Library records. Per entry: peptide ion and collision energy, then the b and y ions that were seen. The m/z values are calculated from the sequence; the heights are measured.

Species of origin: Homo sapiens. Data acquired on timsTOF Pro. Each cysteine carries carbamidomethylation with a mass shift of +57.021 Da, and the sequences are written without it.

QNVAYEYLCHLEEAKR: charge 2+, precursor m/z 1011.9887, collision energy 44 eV
* 243.109 = 58 b2
* 303.214 = 43 y2
* 342.177 = 100 b3
* 374.251 = 52 y3
* 413.214 = 45 b4
* 503.294 = 53 y4
* 576.278 = 52 b5
* 632.336 = 11 y5
* 705.320 = 40 b6
* 745.420 = 11 y6
* 868.384 = 13 b7
* 882.479 = 45 y7
* 981.468 = 10 b8
* 1042.510 = 24 y8
* 1155.594 = 26 y9
* 1318.657 = 10 y10
* 1391.641 = 27 b11
* 1610.763 = 10 y12
* 1649.726 = 14 b13

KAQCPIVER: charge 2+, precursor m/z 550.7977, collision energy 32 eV
* 304.162 = 44 y2
* 403.230 = 46 y3
* 488.229 = 23 b4
* 516.314 = 19 y4
* 613.367 = 100 y5
* 773.397 = 68 y6
* 797.434 = 24 b7
* 901.456 = 66 y7
* 926.476 = 22 b8
* 972.493 = 36 y8

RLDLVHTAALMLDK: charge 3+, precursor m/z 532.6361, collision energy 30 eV
* 262.140 = 10 y2
* 270.192 = 12 b2
* 367.719 = 19 b6^2
* 375.224 = 22 y3
* 385.219 = 30 b3
* 418.243 = 13 b7^2
* 453.761 = 31 b8^2
* 489.280 = 50 b9^2
* 498.303 = 35 b4
* 500.268 = 13 y9^2
* 506.264 = 11 y4
* 545.822 = 17 b10^2
* 597.372 = 100 b5
* 611.342 = 10 b11^2
* 619.348 = 10 y5
* 667.884 = 3 b12^2
* 690.385 = 6 y6
* 725.398 = 7 b13^2
* 734.431 = 12 b6
* 761.423 = 13 y7
* 835.478 = 2 b7
* 862.470 = 13 y8
* 906.516 = 3 b8
* 977.553 = 4 b9
* 999.529 = 6 y9
* 1090.637 = 5 b10
* 1221.677 = 2 b11

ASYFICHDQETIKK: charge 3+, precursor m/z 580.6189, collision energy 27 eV
* 275.208 = 32 y2
* 373.724 = 18 y6^2
* 388.292 = 6 y3
* 469.208 = 7 b4
* 489.340 = 6 y4
* 499.767 = 39 y8^2
* 579.782 = 59 y9^2
* 582.292 = 42 b5
* 618.382 = 26 y5
* 636.324 = 59 y10^2
* 709.858 = 100 y11^2
* 746.441 = 6 y6
* 791.390 = 41 y12^2
* 834.906 = 43 y13^2
* 861.468 = 5 y7
* 998.527 = 12 y8
* 1158.557 = 27 y9

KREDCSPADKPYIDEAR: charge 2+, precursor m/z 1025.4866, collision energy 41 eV
* 246.156 = 89 y2
* 375.199 = 100 y3
* 529.273 = 58 b4
* 776.336 = 78 b6
* 863.426 = 53 y7
* 991.521 = 64 y8
* 1059.452 = 64 b9
* 1106.548 = 15 y9

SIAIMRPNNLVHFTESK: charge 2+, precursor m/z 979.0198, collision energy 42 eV
* 363.187 = 50 y3
* 464.235 = 19 y4
* 611.304 = 62 y5
* 672.386 = 85 b6
* 748.362 = 19 y6
* 960.515 = 58 y8
* 1209.677 = 100 b11
* 1346.736 = 19 b12

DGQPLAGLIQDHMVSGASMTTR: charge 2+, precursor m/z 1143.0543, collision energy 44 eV
* 582.288 = 25 b6
* 595.287 = 100 y5
* 723.345 = 26 y7
* 752.394 = 78 b8
* 810.377 = 35 y8